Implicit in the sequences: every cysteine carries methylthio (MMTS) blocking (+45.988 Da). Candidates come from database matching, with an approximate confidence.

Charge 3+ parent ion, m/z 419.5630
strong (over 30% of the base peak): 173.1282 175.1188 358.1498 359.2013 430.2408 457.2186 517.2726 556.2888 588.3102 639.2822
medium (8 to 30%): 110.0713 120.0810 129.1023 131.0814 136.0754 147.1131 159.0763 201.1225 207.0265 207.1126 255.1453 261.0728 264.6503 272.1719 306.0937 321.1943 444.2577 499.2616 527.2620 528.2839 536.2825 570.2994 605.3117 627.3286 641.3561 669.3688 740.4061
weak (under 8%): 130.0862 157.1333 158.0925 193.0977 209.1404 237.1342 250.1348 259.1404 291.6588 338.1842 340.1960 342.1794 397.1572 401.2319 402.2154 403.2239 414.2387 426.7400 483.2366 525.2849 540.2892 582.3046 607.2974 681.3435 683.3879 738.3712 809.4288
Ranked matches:
  GYHVVLASASPR, probability 99%
Mods: none | Chemical formula: C56H89N17O16 | Theoretical neutral mass: 1255.6673 Da | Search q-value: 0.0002 | Source protein: Acetylserotonin O-methyltransferase-like (Asmtl, A0A8I6AKB0) | Protein positions: 12-23 | Taxon: Rattus norvegicus | Neutral mass: 1255.667 Da
Peaks accounted for:
110.07  H immonium
131.08  int(AS-28)
136.08  Y immonium
158.09  y1-17
159.08  int(AS)
175.12  y1
193.10  a2
207.11  y4-17(2+)
209.14  int(HV-28)
237.13  int(HV)
250.13  y5-18(2+)
255.15  y2-17
259.14  y5(2+)
272.17  y2
342.18  y3-17
358.15  b3
359.20  y3
430.24  y4
457.22  b4
499.26  y5-18
517.27  y5
556.29  b5
570.30  y6-18
588.31  y6
669.37  b6
683.39  y7-18
740.41  b7
809.43  b8-18

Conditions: The sample under study is from Rattus norvegicus. Experimental condition: strain: BXH6 recombinant inbred; material: liver; genotype: Tuft1 nonsense mutant. Enzymatic digestion was performed using trypsin. Fragmentation by HCD; spectra measured on Orbitrap Exploris 480.